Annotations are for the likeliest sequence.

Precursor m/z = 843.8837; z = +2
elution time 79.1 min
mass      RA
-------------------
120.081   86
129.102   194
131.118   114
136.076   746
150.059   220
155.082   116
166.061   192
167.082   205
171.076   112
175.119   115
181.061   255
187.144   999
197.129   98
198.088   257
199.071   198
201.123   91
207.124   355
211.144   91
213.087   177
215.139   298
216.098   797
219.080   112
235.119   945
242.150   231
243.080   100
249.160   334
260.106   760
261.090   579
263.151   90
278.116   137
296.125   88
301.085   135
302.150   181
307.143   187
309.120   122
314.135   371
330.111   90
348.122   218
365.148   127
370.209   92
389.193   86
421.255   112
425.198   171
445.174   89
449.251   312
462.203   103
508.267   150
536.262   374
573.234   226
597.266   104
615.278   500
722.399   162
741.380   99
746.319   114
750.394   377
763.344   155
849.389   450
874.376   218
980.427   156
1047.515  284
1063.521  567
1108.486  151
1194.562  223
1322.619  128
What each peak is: 150.06 = y1, 278.12 = y2, 365.15 = y3, 215.14 = b2, 449.25 = b4, 750.39 = b7, 1063.52 = b10, 1194.56 = b11, 1322.62 = b12, 260.11 = y2-H2O, 261.09 = y2-NH3, 348.12 = y3-NH3, 197.13 = b2-H2O, 187.14 = a2, 421.26 = a4, 722.40 = a7, 296.13 = internal-PTD-H2O, 302.15 = internal-PGF, 314.14 = internal-PTD, 389.19 = internal-PHPG, 445.17 = internal-PTDM, 536.26 = internal-PHPGF, 573.23 = internal-PTDMQ, 615.28 = internal-PGFPTD, 120.08 = imm. F
Suggested sequence: TLPHPGFPTDMQSQM
Probability correct: 0.99
Mods: none
Molecular formula: C73H111N19O23S2
Precursor error: -0.8 ppm
Matched intensity: 46%
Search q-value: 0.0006
Species: Staphylococcus aureus
Termini: one end was not made by the enzyme
Residues whose order the peaks leave open: T1-L2, P3-H4, P5-F7, P8-D10

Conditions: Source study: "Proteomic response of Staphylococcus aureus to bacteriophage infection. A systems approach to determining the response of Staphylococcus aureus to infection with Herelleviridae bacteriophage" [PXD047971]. Sample: Staphylococcus aureus. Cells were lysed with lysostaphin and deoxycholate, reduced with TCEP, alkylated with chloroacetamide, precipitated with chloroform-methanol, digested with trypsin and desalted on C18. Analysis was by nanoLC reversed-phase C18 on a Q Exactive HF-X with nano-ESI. Protease for the digest: trypsin.